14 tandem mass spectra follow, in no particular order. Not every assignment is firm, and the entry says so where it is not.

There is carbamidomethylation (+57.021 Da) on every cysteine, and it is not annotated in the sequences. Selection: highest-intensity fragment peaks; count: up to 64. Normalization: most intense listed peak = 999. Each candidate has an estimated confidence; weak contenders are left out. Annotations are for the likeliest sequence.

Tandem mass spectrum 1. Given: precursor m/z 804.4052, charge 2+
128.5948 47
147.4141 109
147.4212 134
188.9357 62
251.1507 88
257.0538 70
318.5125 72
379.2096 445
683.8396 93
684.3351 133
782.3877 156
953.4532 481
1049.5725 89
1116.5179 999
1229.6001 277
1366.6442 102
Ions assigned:
y11+	1116.52
y10+	953.45
b3+	379.21
y12+	1229.60
y8+	782.39
y13++ iso1	684.34
y13+	1366.64
y13++	683.84
int HL	251.15
ID: IQHLYGNPASHTGGR
Reliability: 0.90
Mods: none
Chemical formula: C69H106N24O21

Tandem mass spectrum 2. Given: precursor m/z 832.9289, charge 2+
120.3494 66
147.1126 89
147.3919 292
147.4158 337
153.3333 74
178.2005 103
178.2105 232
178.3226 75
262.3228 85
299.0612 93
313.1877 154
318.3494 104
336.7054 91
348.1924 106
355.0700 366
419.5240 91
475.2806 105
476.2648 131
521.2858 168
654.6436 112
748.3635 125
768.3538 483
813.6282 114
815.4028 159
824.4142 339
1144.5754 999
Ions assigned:
y11+	1144.58
parent-NH3++	824.41
b5+	521.29
b3+	313.19
y8+	748.36
y3+	348.19
y1+	147.11
ID: QALAHPWISGNAASNK
Reliability: 0.90
Mods: none
Chemical formula: C73H113N23O22

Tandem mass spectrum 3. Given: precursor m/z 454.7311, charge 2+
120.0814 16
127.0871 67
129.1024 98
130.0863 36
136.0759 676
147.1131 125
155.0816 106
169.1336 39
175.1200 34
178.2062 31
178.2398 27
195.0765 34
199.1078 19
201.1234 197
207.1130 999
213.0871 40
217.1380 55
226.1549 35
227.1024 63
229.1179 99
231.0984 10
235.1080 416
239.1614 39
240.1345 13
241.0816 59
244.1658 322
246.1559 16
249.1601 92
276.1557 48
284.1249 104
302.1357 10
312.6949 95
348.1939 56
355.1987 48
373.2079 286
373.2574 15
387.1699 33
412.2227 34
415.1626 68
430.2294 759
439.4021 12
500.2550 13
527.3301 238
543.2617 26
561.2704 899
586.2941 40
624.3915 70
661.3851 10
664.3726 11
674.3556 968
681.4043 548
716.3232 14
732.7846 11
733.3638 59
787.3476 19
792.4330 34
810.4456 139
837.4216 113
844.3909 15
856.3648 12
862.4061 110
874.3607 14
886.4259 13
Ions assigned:
a2+	207.11
y6+	674.36
y5+	561.27
y4+	430.23
Imm-Y	136.08
b2+	235.11
y3+	373.21
y1+	147.11
y7+	837.42
int GP	155.08
int GPE	284.12
y1-H2O+	129.10
int MGPE	415.16
int GP-CO	127.09
int PE	227.10
b3+	348.19
y3-H2O+	355.20
y2+	276.16
y1-NH3+	130.09
y4-H2O+	412.22
y5-H2O+	543.26
int PE-CO	199.11
ID: AYIMGPEK
Reliability: 0.99
Mods: none
Chemical formula: C41H65N9O12S

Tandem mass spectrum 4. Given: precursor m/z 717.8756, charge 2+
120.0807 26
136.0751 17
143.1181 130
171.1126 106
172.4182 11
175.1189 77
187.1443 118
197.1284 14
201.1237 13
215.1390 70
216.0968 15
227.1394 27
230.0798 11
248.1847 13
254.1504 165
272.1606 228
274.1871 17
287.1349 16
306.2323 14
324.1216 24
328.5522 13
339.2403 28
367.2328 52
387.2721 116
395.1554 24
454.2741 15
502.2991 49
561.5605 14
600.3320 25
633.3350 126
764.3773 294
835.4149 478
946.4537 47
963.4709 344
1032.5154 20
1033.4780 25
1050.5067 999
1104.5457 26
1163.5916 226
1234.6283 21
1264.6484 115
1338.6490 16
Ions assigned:
y9+	1050.51
y7+	835.41
y8+	963.47
y6+	764.38
b3+	272.16
y10+	1163.59
b3-H2O+	254.15
a2+	143.12
y5+	633.34
int IT-CO	187.14
y3+	387.27
y11+	1264.65
b2+	171.11
y1+	175.12
int IT	215.14
b4-H2O+	367.23
y4+	502.30
y8-NH3+	946.45
b6+	600.33
y9-NH3+	1033.48
y2+	274.19
int SQA	287.13
int SQ	216.10
int IT-H2O	197.13
int LS	201.12
ID: GITLSQAMMDIVR
Reliability: 0.99
Mods: none
Chemical formula: C60H107N17O19S2

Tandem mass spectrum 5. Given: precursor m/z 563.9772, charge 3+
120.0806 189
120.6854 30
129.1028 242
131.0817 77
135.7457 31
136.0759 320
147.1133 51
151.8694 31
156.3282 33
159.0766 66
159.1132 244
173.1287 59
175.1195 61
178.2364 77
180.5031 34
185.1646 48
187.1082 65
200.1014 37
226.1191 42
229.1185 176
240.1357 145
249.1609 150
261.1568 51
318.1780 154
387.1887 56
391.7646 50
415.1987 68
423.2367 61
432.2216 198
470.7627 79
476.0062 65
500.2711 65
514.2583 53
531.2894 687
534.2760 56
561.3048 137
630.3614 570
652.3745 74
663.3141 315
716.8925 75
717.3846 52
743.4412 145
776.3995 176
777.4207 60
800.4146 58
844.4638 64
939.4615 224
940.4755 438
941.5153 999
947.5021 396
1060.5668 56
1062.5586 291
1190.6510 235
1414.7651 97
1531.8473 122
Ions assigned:
y5+	531.29
y6+	630.36
y10+	1062.56
y1-H2O+	129.10
y11+	1190.65
y4+	432.22
Imm-F	120.08
int VE	229.12
y3+	318.18
y7+	743.44
b3-H2O+	240.14
y14+	1531.85
y13-H2O+	1414.77
y2++	131.08
y13++	716.89
y12++	652.37
y4-NH3+	415.20
b2+	159.08
b5+	500.27
b8+	800.41
b4+	387.19
b10+	1060.57
y5-NH3+	514.26
y1+	147.11
y2+	261.16
ID: GTVEIKDGFLVVNGNK
Reliability: 0.99
Mods: none
Chemical formula: C75H124N20O24

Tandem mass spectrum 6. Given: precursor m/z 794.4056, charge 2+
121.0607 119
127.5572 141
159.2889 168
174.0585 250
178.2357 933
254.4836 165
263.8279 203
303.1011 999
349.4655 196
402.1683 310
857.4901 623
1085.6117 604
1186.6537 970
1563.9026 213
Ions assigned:
b2+	303.10
y10+	1186.65
y7+	857.49
y9+	1085.61
b3+	402.17
b1+	174.06
ID: (+42.01)-MEVTDLNELLNVR
Reliability: 0.90
Mods: acetylation on the N-terminus
Chemical formula: C67H114N18O24S

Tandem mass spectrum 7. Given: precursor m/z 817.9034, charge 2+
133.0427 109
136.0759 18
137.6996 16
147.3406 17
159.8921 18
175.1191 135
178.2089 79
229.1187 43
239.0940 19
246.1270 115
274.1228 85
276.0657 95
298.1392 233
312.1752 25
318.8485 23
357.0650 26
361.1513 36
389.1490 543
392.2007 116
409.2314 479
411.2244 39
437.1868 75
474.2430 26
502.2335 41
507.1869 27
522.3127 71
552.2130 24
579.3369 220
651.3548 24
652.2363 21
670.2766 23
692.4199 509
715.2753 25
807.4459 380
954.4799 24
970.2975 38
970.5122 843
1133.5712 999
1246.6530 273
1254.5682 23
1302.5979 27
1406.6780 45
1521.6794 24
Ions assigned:
y9+	1133.57
y8+	970.51
b3+	389.15
y6+	692.42
y3+	409.23
y7+	807.45
y10+	1246.65
y5+	579.34
y1+	175.12
y3-NH3+	392.20
int CL-CO	246.13
Imm-C(cam)	133.04
int DC	276.07
int CL	274.12
int CLY	437.19
y4+	522.31
y11+	1406.68
b2+	229.12
b4+	502.23
a3+	361.15
y2+	312.18
int DCLY	552.21
Imm-Y	136.08
ID: LDCLYYDLGLPHR
Reliability: 0.99
Mods: only the fixed ones
Chemical formula: C74H111N19O21S

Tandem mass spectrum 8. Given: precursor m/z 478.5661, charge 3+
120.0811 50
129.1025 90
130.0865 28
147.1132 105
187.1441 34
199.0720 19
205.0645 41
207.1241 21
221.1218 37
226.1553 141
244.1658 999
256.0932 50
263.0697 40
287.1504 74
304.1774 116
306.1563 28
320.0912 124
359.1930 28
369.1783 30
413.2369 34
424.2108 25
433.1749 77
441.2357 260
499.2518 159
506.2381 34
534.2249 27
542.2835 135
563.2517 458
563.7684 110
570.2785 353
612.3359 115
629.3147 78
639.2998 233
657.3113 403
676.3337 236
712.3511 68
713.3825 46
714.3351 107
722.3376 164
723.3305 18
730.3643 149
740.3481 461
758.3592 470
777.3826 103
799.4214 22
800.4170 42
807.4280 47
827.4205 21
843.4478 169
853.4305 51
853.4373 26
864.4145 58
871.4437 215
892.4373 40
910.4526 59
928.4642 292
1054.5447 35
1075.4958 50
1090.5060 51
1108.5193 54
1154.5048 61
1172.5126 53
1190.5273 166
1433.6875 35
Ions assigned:
y2+	244.17
b6+	758.36
b6-H2O+	740.35
y5+	563.25
b5+	657.31
b4+	570.28
b8+	928.46
b3+	441.24
y6+	676.33
b5-H2O+	639.30
b7+	871.44
a7+	843.45
b10+	1190.53
y5-CH4SO+	499.25
a6+	730.36
y2-H2O+	226.16
a4+	542.28
int GM(+15.99)D	320.09
b2+	304.18
y6-CH4SO+	612.34
y1+	147.11
y7+	777.38
y1-H2O+	129.10
a5+	629.31
int LGM(+15.99)D	433.17
b2-NH3+	287.15
b8-H2O+	910.45
y8+	864.41
b10-H2O+	1172.51
b7-H2O+	853.43
b9+	1075.50
Imm-F	120.08
y7-CH4SO+	713.38
y8-CH4SO+	800.42
int GM(+15.99)	205.06
int M(+15.99)D	263.07
b3++	221.12
parent+	1433.69
a3+	413.24
y1-NH3+	130.09
y3+	359.19
b3-NH3+	424.21
ID: FRHESTLGM(+15.99)DPK
Reliability: 0.99
Mods: oxidation on M9
Chemical formula: C61H96N18O20S

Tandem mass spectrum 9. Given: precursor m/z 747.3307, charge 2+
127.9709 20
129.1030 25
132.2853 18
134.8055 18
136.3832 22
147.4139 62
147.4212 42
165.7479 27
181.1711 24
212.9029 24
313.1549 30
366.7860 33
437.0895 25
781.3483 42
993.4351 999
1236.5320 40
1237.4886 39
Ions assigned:
y9+	993.44
y7+	781.35
y12+	1236.53
ID: AADGSVPDASEMTSR
Reliability: 0.60

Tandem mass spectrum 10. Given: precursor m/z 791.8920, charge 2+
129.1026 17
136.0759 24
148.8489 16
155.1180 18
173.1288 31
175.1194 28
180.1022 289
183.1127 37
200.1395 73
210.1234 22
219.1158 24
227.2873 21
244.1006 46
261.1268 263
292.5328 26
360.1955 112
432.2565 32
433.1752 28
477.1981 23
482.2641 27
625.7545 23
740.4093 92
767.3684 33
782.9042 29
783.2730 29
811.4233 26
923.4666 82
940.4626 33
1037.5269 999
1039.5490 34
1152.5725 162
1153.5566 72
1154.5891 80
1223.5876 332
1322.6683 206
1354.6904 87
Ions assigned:
y9+	1037.53
y11+	1223.59
b2+	261.13
y12+	1322.67
y10+	1152.57
b3+	360.20
y8+	940.46
y1+	175.12
int M(+15.99)VAD	433.18
b5-CH4SO+	482.26
y7+	811.42
ID: IM(+15.99)VADPETSFTSLR
Reliability: 0.99
Mods: oxidation on M2
Chemical formula: C68H111N17O24S

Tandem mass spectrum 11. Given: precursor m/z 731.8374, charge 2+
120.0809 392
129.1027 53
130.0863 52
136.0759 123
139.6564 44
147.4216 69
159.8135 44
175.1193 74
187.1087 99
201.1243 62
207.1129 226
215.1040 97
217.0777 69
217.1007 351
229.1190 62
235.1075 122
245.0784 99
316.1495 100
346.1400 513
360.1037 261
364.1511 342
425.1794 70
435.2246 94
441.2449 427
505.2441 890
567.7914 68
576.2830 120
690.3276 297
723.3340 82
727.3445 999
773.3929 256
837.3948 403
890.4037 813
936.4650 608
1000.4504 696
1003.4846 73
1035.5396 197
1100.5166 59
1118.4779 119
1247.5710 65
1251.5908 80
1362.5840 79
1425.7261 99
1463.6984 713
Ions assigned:
y4+	505.24
y8+	1000.45
y8-CH4SO+	936.47
b3-H2O+	346.14
y4-CH4SO+	441.24
y7+	837.39
Imm-F	120.08
b2-H2O+	217.10
b3+	364.15
y6+	690.33
y7-CH4SO+	773.39
a2+	207.11
Imm-Y	136.08
b2+	235.11
y5+	576.28
int SEV	316.15
parent-NH3++	723.33
int YFN	425.18
int EV	229.12
int EV-CO	201.12
y1-H2O+	129.10
y1-NH3+	130.09
ID: FSEVYFNAPNM(+15.99)K
Reliability: 0.99
Mods: oxidation on M11
Chemical formula: C67H95N15O20S

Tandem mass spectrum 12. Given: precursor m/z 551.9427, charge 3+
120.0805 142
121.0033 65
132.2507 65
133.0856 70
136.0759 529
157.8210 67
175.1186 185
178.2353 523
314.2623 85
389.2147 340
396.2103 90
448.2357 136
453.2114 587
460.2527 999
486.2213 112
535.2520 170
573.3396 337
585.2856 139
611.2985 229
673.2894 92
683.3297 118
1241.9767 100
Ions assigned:
y4+	460.25
Imm-Y	136.08
y3+	389.21
y5+	573.34
y1+	175.12
Imm-F	120.08
b5+	585.29
b4+	486.22
ID: EVQEVFADYLAVDR
Reliability: 0.90
Mods: none
Chemical formula: C74H112N18O25

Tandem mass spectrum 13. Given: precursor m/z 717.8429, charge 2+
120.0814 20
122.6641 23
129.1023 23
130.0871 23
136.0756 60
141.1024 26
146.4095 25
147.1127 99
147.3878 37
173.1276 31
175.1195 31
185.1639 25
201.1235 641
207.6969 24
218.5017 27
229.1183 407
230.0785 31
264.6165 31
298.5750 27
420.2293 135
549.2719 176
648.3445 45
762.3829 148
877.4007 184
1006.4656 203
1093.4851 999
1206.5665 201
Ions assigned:
y9+	1093.49
a2+	201.12
b2+	229.12
y8+	1006.47
y10+	1206.57
y7+	877.40
y4+	549.27
y6+	762.38
y3+	420.23
y1+	147.11
y5+	648.34
int DN	230.08
y1-NH3+	130.09
y1-H2O+	129.10
ID: DLLSEDNVECLK
Reliability: 0.99
Mods: only the fixed ones
Chemical formula: C59H99N15O24S

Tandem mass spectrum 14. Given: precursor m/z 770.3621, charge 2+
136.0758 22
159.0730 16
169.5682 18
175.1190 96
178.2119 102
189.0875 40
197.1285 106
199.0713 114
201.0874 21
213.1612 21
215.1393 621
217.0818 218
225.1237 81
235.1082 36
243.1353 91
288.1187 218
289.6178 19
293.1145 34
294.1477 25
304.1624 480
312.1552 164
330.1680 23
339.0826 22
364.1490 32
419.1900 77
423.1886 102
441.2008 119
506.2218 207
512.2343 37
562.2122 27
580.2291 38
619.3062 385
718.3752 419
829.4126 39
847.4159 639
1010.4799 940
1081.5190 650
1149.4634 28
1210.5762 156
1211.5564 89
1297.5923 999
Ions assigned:
y11+	1297.59
y8+	1010.48
y9+	1081.52
y7+	847.42
a2+	215.14
y2+	304.16
y6+	718.38
y5+	619.31
int SEA	288.12
int SE	217.08
y4+	506.22
b3-H2O+	312.16
b4-H2O+	441.20
int SE-H2O	199.07
y1+	175.12
b2+	243.14
b2-H2O+	225.12
y3+	419.19
int SE-CO	189.09
y7-H2O+	829.41
b5-H2O+	512.23
int AY	235.11
int YE	293.11
int EAY	364.15
b3+	330.17
Imm-Y	136.08
int VL	213.16
int EA	201.09
ID: EISEAYEVLSDER
Reliability: 0.99
Mods: none
Chemical formula: C65H102N16O27

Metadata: The study covers Spodoptera frugiperda and Trichoplusia ni. Proteins were digested with trypsin. These are deconvoluted peaks, so an ion of higher charge, the precursor included, can appear at its 1+ m/z.